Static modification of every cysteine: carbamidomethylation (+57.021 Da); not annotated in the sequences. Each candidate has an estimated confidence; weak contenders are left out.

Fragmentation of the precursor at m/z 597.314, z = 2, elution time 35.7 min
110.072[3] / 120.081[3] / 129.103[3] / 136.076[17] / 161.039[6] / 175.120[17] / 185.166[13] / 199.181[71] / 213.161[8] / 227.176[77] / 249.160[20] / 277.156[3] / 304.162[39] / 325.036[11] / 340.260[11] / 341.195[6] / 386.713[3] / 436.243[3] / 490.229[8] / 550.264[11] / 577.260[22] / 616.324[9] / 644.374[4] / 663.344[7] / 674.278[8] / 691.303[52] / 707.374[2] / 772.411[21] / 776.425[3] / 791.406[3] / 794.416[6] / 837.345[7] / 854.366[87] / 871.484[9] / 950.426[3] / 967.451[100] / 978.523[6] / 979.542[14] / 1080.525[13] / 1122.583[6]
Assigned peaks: 136.076 [immonium Y], 175.120 [y1], 199.181 [a2], 227.176 [b2], 249.160 [int. LY-CO], 277.156 [int. LY], 304.162 [y2], 340.260 [b3], 490.229 [y4], 577.260 [y5], 674.278 [y6-NH3], 691.303 [y6], 837.345 [y7-NH3], 854.366 [y7], 950.426 [y8-NH3], 967.451 [y8], 1080.525 [y9]
Proposed peptide: ILLYNSADER [confident]
Monoisotopic mass: 1192.6088 Da
Share of listed intensity explained: 78%
Cleavages seen: 8 of 9
Protein match: Neuronal acetylcholine receptor subunit alpha-7 (CHRNA7, P36544)
Taxon: Homo sapiens

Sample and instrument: The specimen is from Homo sapiens. Which fragmentation method? HCD.